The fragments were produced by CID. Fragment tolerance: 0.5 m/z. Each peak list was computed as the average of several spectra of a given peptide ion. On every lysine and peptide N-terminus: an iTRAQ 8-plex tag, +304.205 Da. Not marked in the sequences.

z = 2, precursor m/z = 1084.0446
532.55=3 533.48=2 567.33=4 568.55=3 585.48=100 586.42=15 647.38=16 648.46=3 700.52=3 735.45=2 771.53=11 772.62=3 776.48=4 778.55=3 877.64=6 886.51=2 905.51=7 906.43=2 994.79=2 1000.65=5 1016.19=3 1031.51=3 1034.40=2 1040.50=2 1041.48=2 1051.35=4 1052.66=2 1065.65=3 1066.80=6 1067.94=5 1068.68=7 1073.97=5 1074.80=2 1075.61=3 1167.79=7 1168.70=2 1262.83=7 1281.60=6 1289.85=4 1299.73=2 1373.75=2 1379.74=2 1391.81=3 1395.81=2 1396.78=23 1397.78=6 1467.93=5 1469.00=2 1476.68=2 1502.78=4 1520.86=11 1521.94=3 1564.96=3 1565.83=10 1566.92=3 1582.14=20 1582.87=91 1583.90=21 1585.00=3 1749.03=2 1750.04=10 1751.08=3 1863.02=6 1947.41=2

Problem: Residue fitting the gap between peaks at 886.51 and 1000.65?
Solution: With a residue mass of 114.04, asparagine (N) matches the gap of 114.14.

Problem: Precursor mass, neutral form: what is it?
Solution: 2166.075 Da, found by subtracting 1.00728 from the m/z and multiplying the difference by 2.

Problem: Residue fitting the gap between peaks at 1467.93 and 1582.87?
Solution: The observed gap, 114.94, agrees with the residue mass of aspartate (D), 115.03.

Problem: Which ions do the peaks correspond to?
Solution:
585.48  y5
700.52  y6 +D
771.53  y7 +A
886.51  y8 +D
1000.65  y9 +N
1262.83  y11 +YV
1391.81  y12 +E
1520.86  y13 +E
1750.04  y15 +ND
532.55  b2 +IN
647.38  b3 +D
776.48  b4 +E
905.51  b5 +E
1068.68  b6 +Y
1167.79  b7 +V
1281.60  b8 +N
1396.78  b9 +D
1467.93  b10 +A
1582.87  b11 +D
1373.75  y12-H2O
1502.78  y13-H2O
1379.74  b9-NH3
1564.96  b11-H2O
1565.83  b11-NH3
1749.03  b13-H2O
1863.02  b14-NH3
877.64  a5
586.42  y5 M+1
648.46  b3 M+1
772.62  y7 M+1
906.43  b5 M+1
1168.70  b7 M+1
1397.78  b9 M+1
1469.00  b10 M+1
1521.94  y13 M+1
1566.92  b11-NH3 M+1
1583.90  b11 M+1
1751.08  y15 M+1

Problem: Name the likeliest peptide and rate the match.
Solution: INDEEYVNDADPSILR [99%]